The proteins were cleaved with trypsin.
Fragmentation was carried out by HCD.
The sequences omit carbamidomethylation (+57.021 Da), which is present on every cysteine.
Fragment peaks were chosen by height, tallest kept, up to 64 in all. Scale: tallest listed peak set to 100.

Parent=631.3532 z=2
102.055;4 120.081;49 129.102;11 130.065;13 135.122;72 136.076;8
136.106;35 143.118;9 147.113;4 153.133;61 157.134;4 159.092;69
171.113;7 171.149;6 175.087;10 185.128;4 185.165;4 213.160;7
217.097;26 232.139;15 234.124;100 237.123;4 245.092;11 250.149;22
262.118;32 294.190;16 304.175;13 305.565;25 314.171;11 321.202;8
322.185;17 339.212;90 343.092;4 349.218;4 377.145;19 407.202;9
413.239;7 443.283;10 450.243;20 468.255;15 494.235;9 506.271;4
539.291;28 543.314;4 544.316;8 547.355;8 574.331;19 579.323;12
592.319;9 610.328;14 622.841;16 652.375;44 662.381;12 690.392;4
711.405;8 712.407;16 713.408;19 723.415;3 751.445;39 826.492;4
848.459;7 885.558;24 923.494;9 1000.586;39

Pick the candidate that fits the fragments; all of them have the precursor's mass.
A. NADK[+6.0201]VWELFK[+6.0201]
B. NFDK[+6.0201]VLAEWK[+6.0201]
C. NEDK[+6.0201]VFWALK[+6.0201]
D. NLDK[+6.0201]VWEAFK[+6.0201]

B; NFDK[+6.0201]VLAEWK[+6.0201]. The b and y ions that match come to 2 for A, 15 for B, 2 for C and 2 for D.

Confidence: near certain, 99%
Explained peaks: 102.055 Imm-E | 120.081 Imm-F | 135.122 y1-H2O | 136.106 y1-NH3 | 153.133 y1 | 157.134 LA-CO internal | 159.092 Imm-W | 185.128 LA internal | 185.165 VL-CO internal | 213.160 VL internal | 234.124 a2 | 245.092 b2-NH3 | 250.149 DK[+6.0201] internal | 262.118 b2 | 314.171 LAE internal | 321.202 y2-H2O | 322.185 y2-NH3 | 339.212 y2 | 349.218 DK[+6.0201]V internal | 377.145 b3 | 413.239 VLAE internal | 443.283 y7++ | 450.243 y3-H2O | 468.255 y3 | 494.235 b4-NH3 | 539.291 y4 | 574.331 y9++ | 592.319 b5-H2O | 610.328 b5 | 622.841 prec-NH3++ | 652.375 y5 | 723.415 b6 | 751.445 y6 | 885.558 y7 | 923.494 b8 | 1000.586 y8